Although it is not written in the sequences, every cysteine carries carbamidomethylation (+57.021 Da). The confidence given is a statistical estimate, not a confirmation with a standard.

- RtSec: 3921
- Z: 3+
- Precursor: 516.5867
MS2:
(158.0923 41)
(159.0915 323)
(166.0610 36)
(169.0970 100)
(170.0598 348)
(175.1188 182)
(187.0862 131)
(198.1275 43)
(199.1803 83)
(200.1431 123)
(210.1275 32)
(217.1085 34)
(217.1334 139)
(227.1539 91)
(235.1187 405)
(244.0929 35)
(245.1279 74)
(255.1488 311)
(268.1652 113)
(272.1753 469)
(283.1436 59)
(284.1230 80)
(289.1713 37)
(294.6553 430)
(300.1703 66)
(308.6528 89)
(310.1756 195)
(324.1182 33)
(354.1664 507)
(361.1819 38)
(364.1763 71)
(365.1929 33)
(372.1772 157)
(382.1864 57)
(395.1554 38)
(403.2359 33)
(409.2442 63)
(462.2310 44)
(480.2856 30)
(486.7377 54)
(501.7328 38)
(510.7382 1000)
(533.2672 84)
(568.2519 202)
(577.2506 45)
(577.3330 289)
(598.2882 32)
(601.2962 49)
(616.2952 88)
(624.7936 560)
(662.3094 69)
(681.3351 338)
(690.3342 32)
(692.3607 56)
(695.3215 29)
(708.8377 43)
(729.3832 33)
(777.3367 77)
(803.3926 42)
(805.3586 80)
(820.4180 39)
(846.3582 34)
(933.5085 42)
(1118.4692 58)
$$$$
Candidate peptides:
1. WIIDSRDEATGER: near certain, 99%
Modifications: none; Protein: Succinate dehydrogenase iron-sulfur subunit (sdhB, Q5LXE7); Protein's organism: Ruegeria pomeroyi; Precursor neutral mass: 1546.738 Da; Order not fixed by the main ion series: S5-R6, G11-E12
Explained peaks: y1 +R 175.1188, y3 +GE 361.1819, y4 +T 462.2310, y5 +A 533.2672, y6 +E 662.3094, y7 +D 777.3367, y9 2+ +SR 510.7382, y10 2+ +D 568.2519, y11 2+ +I 624.7936, y12 2+ +I 681.3351, b2 +WI 300.1703, y1-NH3 158.0923, y9-H2O 2+ 501.7328, y10-NH3 1118.4692, a2 272.1753, imm W 159.0915
Further peaks fit a co-eluting peptide: HPHPFLQDPAVYK, charge 3, m/z 516.94; its peaks: b2 235.1187, y2 310.1756, b3 372.1772, y3 409.2442, y5 577.3330, b5 616.2952, y6 692.3607, b6 729.3832, y7 820.4180, y8 933.5085

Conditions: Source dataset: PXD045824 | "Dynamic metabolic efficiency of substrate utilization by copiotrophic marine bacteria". The study covers Alteromonas macleodii and Ruegeria pomeroyi DSS-3. Recorded for this sample: strain: DSS-3; material: cells; medium: glucose + acetate. The protease used was trypsin. Instrument | Orbitrap Fusion.